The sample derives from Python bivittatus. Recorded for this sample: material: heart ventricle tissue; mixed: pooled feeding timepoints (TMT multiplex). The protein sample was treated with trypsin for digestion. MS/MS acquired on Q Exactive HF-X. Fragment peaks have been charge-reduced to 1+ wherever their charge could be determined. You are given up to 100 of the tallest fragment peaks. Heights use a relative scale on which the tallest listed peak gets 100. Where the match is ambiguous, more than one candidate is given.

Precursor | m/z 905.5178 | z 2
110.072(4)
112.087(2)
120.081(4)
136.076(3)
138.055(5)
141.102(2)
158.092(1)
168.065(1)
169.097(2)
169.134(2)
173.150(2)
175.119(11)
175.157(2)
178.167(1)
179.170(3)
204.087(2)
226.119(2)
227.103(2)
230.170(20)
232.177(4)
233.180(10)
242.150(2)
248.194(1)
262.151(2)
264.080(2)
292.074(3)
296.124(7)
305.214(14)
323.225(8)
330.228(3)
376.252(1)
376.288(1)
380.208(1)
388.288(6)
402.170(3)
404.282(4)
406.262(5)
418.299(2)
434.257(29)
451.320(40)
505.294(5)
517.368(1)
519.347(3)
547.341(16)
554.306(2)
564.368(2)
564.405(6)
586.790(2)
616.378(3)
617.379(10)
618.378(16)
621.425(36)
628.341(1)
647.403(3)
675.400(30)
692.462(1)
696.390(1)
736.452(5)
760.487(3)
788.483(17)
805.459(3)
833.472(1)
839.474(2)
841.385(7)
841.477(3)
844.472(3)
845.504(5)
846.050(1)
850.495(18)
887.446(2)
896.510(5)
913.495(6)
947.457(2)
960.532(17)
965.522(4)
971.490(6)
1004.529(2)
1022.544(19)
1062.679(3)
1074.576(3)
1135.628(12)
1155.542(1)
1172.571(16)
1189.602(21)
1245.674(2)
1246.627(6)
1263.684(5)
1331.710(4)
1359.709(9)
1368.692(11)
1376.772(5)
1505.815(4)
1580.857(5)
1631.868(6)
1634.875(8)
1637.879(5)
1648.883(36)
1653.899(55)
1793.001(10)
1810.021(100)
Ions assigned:
- 451.320: y1
- 564.405: y2
- 621.425: y3
- 736.452: y4
- 850.495: y5
- 965.522: y6
- 1022.544: y7
- 1135.628: y8
- 1263.684: y9
- 1376.772: y10
- 434.257: b1
- 547.341: b2
- 675.400: b3
- 788.483: b4
- 845.504: b5
- 960.532: b6
- 1074.576: b7
- 1189.602: b8
- 1246.627: b9
- 1359.709: b10
- 833.472: y5-NH3
- 1004.529: y7-H2O
- 1245.674: y9-H2O
- 1172.571: b8-NH3
- 406.262: a1
- 519.347: a2
- 647.403: a3
- 760.487: a4
- 1331.710: a10
- 896.510: precursor-H2O²⁺
- 1810.021: precursor
- 242.150: int(LQ)
- 305.214: cleaved tag
Peptide: (+304.21)-ELQLGDNDGLK(+304.21) - 99%
Chemical formula: C66[13C]14H134N16[15N]4O26; Monoisotopic mass: 1809.0129 Da; Error: +4.5 ppm; Bond coverage: 10 of 10; Protein's organism: Python bivittatus